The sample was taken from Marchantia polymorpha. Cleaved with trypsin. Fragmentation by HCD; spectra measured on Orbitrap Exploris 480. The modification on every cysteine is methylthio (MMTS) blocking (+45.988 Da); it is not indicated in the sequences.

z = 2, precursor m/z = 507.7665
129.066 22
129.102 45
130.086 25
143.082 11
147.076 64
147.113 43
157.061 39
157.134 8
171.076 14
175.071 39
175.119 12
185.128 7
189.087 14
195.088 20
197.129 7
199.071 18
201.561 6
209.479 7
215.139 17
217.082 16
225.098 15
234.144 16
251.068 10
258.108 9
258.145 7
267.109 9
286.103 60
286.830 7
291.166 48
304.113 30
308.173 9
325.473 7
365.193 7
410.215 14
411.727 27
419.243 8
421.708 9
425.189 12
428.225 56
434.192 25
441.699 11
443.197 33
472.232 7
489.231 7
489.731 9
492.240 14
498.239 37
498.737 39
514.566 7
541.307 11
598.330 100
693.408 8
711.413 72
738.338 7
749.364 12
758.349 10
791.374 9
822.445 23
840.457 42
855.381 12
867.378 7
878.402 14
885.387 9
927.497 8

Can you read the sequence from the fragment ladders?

Precursor m/z 507.7665, charge 2+, neutral mass 1013.518 Da.

y ladder, read from the C-terminal end, beginning with water plus a proton (19.018):
y1 147.113: +128.095 = K
y2 234.144: +87.031 = S
y3 291.166: +57.022 = G
y4 428.225: +137.059 = H
y5 541.307: +113.082 = L/I
y6 598.330: +57.023 = G
y7 711.413: +113.083 = L/I
y8 840.457: +129.044 = E
Delta (MH+ - last y): 174.07 = a gap consistent with S + S

b ladder as read from the N-terminus, with a proton (1.007) as the base:
b2 175.071: +174.064 = a gap consistent with S + S
b3 304.113: +129.042 = E

The steps fix <gap 174.064>ELGLHGSK, where a mass stands for residues that they leave open. Leu and Ile weigh the same, so both are written L.

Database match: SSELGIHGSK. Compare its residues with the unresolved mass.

SS accounts for the 174.064 gap (calc. 174.064).
Peptide mass: 1013.514 Da (calculated).

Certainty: 0.90
Peak identities:
* 129.102 = y1-H2O
* 130.086 = y1-NH3
* 147.076 = a2
* 147.113 = y1
* 157.061 = b2-H2O
* 175.071 = b2
* 189.087 = internal-SE-CO
* 195.088 = internal-HG
* 199.071 = internal-SE-H2O
* 217.082 = internal-SE
* 234.144 = y2
* 286.103 = b3-H2O
* 291.166 = y3
* 304.113 = b3
* 308.173 = internal-GIH
* 365.193 = internal-GIHG
* 410.215 = y4-H2O
* 411.727 = y8-H2O++
* 428.225 = y4
* 541.307 = y5
* 598.330 = y6
* 693.408 = y7-H2O
* 711.413 = y7
* 822.445 = y8-H2O
* 840.457 = y8